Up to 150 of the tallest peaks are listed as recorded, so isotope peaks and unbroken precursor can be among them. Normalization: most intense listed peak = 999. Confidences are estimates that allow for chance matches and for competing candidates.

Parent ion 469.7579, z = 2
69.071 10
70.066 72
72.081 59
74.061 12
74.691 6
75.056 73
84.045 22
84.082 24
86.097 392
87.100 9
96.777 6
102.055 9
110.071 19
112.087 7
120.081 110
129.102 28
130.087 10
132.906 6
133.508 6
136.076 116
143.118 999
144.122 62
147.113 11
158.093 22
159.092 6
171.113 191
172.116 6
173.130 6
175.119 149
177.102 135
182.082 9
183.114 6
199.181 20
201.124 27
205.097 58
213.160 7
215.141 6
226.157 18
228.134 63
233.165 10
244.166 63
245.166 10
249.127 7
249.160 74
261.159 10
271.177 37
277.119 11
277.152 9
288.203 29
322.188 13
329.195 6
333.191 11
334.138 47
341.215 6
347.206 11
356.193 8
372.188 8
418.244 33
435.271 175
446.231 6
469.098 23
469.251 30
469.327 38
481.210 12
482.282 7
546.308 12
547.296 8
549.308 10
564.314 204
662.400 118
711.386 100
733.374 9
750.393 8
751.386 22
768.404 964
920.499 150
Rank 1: GIGFEFLR
Confidence: 99%
Could also be: nothing close
Chemical formula: C45H67N11O11
Precursor mass error: -1.0 ppm
Explained peaks: 175.12 is y1, 288.20 is y2, 435.27 is y3, 564.31 is y4, 711.39 is y5, 356.19 is y5^2, 768.40 is y6, 171.11 is b2, 228.13 is b3, 158.09 is y1-NH3, 271.18 is y2-NH3, 418.24 is y3-NH3, 546.31 is y4-H2O, 750.39 is y6-H2O, 143.12 is a2, 177.10 is GF-CO internal, 205.10 is GF internal, 233.17 is FL-CO internal, 261.16 is FL internal, 277.12 is FE internal, 334.14 is GFE internal, 481.21 is GFEF internal, 84.05 is imm(E-H2O), 86.10 is imm(L/I), 102.06 is imm(E), 112.09 is imm(R-NH3), 120.08 is imm(F), 87.10 is imm(L/I) isotope, 144.12 is a2 isotope, 172.12 is b2 isotope

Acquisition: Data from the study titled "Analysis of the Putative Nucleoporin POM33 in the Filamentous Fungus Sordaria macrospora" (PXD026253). Biological source: Sordaria macrospora. Experimental condition: material: mycelium; medium: biomalt maize medium (BMM), liquid; time: 3 days growth; extract: anti-TagRFP-T pulldown, in-gel tryptic digest. Proteins were proteolysed with trypsin. Data were collected on Q Exactive HF. Where isotope peaks gave a fragment's charge, it was converted to its singly charged m/z.